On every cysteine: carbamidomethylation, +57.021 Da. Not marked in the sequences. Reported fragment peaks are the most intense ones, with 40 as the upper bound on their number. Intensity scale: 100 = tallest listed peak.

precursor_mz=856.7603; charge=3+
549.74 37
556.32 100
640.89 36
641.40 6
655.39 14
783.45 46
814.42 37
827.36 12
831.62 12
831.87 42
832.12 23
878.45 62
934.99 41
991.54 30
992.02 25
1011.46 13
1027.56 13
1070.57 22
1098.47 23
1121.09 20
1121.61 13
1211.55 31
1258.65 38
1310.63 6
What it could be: {"LGQHASDTCQIVFDNVQVPVANR": "90%"}
Mods: only the fixed ones; Monoisotopic mass: 2567.2551 Da; Share of listed intensity explained: 42%; Backbone bonds with an ion: 6 of 22; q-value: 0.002; Precursor neutral mass: 2567.259 Da
Fragment matches:
ion	m/z
y5	556.32
y7	783.45
y11	1258.65
b10²⁺	549.74
b11	1211.55
b10	1098.47
y6	655.39
b12	1310.63

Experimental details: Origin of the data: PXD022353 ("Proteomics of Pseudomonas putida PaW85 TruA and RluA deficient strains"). The sample material stems from Pseudomonas putida KT2440. Experimental condition: strain: PaW85 (KT2440 isogenic); material: whole cells; genotype: rluA deletion; medium: M9 glucose + casamino acids; time: mid-log phase. The digesting enzyme was trypsin. What were the spectra measured on? LTQ Orbitrap XL.